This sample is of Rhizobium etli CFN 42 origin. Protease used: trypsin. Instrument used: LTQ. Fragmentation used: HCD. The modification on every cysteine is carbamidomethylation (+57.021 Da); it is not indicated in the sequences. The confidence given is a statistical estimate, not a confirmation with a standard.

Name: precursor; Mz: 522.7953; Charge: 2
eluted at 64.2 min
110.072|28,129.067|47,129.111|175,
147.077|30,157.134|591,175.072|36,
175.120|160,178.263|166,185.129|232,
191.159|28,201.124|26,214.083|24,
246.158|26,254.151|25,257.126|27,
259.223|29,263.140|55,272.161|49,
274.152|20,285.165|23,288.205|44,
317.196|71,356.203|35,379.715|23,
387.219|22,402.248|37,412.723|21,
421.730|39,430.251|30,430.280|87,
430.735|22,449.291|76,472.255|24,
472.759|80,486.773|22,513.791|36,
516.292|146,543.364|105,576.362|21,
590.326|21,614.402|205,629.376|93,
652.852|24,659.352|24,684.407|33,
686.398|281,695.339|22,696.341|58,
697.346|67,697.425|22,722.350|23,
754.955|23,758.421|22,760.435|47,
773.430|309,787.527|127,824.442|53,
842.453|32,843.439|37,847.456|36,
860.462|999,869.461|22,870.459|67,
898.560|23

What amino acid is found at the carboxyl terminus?
Arginine (R)

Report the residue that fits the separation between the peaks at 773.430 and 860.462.
For a gap of 87.032, the match is serine (S), with residue mass 87.032.

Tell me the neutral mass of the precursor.
It comes to 1043.576 Da, via (m/z − 1.00728) × 2.

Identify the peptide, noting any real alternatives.
1) ALSSGLNNIR [firm, 99%]

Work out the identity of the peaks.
[(147.077, "int SS-CO"), (157.134, "a2"), (175.072, "int SS"), (175.120, "y1"), (185.129, "b2"), (201.124, "int LS"), (254.151, "b3-H2O"), (272.161, "b3"), (288.205, "y2"), (387.219, "y7 2+"), (402.248, "y3"), (421.730, "y8-H2O 2+"), (430.735, "y8 2+"), (513.791, "parent-H2O 2+"), (516.292, "y4"), (629.376, "y5"), (686.398, "y6"), (773.430, "y7"), (842.453, "y8-H2O"), (843.439, "y8-NH3"), (860.462, "y8")]

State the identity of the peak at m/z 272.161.
m/z 272.161 represents b3, namely the first 3 residues (ALS), charge 1+.

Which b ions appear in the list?
b2 and b3.

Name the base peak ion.
It is y8 at m/z 860.462: the last 8 residues (SSGLNNIR), charge 1+.

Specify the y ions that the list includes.
y1, y2, y3, y4, y5, y6, y7 and y8.